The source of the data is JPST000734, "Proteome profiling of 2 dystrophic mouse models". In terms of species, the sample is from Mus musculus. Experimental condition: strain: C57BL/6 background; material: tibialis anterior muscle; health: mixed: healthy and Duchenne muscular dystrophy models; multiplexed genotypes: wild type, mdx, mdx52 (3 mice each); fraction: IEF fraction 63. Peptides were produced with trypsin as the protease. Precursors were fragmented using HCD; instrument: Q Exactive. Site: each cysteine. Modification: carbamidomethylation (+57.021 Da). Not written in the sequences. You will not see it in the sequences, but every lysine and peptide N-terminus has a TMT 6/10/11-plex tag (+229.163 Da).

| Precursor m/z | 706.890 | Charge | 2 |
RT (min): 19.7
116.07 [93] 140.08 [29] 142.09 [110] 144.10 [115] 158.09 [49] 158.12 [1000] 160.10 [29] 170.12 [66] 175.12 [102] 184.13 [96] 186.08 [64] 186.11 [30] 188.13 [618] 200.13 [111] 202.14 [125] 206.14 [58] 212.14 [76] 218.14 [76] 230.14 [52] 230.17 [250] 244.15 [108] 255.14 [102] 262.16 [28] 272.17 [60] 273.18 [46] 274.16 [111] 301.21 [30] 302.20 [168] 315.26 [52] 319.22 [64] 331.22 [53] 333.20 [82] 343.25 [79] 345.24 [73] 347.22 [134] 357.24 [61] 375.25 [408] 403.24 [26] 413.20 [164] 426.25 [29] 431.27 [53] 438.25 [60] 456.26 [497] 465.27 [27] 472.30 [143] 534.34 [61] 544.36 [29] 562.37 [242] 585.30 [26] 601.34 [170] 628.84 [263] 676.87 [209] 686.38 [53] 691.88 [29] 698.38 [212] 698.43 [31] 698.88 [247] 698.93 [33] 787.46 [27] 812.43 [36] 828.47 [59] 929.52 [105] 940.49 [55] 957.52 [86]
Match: LEEAREPSPR
Confidence: 0.99
Formula: C57[13C]4H102N17[15N]O20
Theoretical neutral mass: 1411.7622 Da
Cleavages seen: 7 of 9
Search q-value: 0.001
Residues the ladder does not order: A4-R5, P7-S8
What each peak is:
175.12	y1+
272.17	y2+
456.26	y4+
585.30	y5+
812.43	y7+
343.25	b1+
472.30	b2+
601.34	b3+
828.47	b5+
957.52	b6+
158.09	y1-NH3+
255.14	y2-NH3+
438.25	y4-H2O+
940.49	b6-NH3+
315.26	a1+
929.52	a6+
698.38	parent-NH3++
230.17	whole tag
698.88	parent-NH3++ isotope